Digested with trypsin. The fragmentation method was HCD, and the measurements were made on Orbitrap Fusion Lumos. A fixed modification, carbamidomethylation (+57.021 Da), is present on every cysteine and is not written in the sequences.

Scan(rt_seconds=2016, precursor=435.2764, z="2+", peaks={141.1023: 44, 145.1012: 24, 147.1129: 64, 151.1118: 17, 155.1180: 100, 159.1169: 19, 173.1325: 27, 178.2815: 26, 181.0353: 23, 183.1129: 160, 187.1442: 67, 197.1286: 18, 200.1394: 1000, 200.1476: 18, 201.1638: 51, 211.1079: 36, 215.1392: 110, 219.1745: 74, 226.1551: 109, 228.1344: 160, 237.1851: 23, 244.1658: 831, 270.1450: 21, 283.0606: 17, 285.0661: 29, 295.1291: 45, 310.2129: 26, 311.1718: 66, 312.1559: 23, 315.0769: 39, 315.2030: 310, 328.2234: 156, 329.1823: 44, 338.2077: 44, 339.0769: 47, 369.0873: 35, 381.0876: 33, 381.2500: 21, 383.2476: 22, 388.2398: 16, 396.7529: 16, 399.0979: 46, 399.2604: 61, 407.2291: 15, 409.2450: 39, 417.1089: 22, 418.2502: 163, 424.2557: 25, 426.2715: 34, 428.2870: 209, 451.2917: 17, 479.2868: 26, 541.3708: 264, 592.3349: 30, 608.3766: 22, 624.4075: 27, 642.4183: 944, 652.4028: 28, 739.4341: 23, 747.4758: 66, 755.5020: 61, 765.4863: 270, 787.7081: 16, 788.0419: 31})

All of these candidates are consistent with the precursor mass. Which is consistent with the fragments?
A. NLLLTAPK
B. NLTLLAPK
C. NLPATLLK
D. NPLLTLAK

Candidate B.

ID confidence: firm
Peak annotations: 147.1129 is y1+, 187.1442 is LT-CO internal, 197.1286 is LT-H2O internal, 200.1394 is a2+, 211.1079 is b2-NH3+, 215.1392 is LT internal, 226.1551 is y2-H2O+, 228.1344 is b2+, 244.1658 is y2+, 310.2129 is LTL-H2O internal, 311.1718 is b3-H2O+, 312.1559 is b3-NH3+, 315.2030 is y3+, 328.2234 is LTL internal, 329.1823 is b3+, 399.2604 is TLLA internal, 424.2557 is b4-H2O+, 426.2715 is precursor-H2O++, 428.2870 is y4+, 541.3708 is y5+, 608.3766 is b6-H2O+, 624.4075 is y6-H2O+, 642.4183 is y6+, 755.5020 is y7+